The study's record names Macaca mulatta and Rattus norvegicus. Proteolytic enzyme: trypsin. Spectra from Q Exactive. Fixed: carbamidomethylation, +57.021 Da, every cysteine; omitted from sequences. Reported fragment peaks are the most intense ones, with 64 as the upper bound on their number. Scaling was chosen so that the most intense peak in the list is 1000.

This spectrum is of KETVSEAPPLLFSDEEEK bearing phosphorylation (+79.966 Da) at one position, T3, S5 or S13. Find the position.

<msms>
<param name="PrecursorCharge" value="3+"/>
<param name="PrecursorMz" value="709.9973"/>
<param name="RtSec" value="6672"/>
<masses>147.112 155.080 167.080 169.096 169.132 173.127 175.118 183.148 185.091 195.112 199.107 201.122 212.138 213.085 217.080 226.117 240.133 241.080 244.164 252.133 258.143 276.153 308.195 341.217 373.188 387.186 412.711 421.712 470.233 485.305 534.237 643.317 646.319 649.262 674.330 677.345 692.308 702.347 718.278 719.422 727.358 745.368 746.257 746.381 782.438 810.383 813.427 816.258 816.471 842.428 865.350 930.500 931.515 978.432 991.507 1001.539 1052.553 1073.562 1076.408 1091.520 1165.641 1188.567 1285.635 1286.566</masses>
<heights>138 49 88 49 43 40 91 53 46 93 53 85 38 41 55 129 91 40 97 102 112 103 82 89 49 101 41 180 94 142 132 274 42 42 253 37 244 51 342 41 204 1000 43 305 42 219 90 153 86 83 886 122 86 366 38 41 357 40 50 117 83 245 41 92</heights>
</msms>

The peptide is KETVSEAPPLLFS(ph)DEEEK, with the modification on S13. Take b6 at 674.330, b7 at 745.368 and b10 at 1052.553: this evidence fits S13 and not S5. Ion evidence (b6 at 674.330, b7 at 745.368 and b10 at 1052.553) fits S13, not T3.

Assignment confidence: 0.99
Labelled peaks: y1 at 147.112 | int(AP) at 169.096 | int(TV-CO) at 173.127 | int(PP) at 195.112 | int(TV) at 201.122 | int(SE) at 217.080 | b2-H2O at 240.133 | b2 at 258.143 | y2 at 276.153 | int(PPL) at 308.195 | b7++ at 373.188 | y3-H2O at 387.186 | b8-H2O++ at 412.711 | b8++ at 421.712 | b9++ at 470.233 | y4 at 534.237 | y11-H3PO4++ at 643.317 | y5 at 649.262 | b6 at 674.330 | y11++ at 692.308 | y6-H3PO4 at 718.278 | b7-H2O at 727.358 | b7 at 745.368 | y6 at 816.258 | b8 at 842.428 | y7-H3PO4 at 865.350 | y8-H3PO4 at 978.432 | b10 at 1052.553 | y8 at 1076.408 | y9-H3PO4 at 1091.520 | b11 at 1165.641 | y10-H3PO4 at 1188.567 | y11-H3PO4 at 1285.635